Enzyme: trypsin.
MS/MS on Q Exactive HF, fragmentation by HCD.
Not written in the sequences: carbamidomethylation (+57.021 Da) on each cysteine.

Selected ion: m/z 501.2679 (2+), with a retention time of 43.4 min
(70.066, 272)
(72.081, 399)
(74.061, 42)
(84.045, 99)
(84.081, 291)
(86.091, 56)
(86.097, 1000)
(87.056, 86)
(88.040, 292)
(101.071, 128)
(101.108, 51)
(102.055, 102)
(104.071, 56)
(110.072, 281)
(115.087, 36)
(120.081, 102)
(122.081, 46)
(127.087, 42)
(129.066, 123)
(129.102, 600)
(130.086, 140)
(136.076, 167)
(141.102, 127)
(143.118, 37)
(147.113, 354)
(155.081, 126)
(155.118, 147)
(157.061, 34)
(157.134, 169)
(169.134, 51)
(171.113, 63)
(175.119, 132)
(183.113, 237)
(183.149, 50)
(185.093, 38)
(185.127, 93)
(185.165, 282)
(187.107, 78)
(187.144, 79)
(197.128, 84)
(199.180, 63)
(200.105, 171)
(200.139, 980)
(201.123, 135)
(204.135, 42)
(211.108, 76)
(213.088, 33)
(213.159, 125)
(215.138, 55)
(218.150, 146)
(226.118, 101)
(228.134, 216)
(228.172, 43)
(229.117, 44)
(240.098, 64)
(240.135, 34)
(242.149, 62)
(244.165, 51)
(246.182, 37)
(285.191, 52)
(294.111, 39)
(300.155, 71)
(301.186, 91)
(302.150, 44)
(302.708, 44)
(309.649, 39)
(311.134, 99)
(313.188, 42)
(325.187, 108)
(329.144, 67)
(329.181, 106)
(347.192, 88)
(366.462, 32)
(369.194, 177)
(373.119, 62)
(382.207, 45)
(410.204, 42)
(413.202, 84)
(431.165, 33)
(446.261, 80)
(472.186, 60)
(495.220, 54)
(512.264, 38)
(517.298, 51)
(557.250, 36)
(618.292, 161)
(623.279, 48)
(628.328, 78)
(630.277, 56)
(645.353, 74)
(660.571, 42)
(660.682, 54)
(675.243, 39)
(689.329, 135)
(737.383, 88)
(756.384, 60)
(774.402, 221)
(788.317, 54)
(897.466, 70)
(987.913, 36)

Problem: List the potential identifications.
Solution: NIEQAVEAK [high]

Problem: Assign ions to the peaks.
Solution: 72.081 is imm(V), 84.045 is imm(E-H2O), 84.081 is imm(K-NH3), 86.097 is imm(L/I), 87.056 is a(1), 101.071 is imm(Q), 101.108 is imm(K), 102.055 is imm(E), 129.102 is y(1)-H2O, 130.086 is y(1)-NH3, 147.113 is y(1), 200.139 is a(2), 201.123 is y(2)-NH3, 211.108 is b(2)-NH3, 218.150 is y(2), 228.134 is b(2), 300.155 is AVE internal, 311.134 is EQA-H2O internal, 329.144 is EQA internal, 329.181 is a(3), 347.192 is y(3), 446.261 is y(4), 517.298 is y(5), 628.328 is y(6)-NH3, 645.353 is y(6), 756.384 is y(7)-H2O, 774.402 is y(7)

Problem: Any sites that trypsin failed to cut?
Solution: No, none.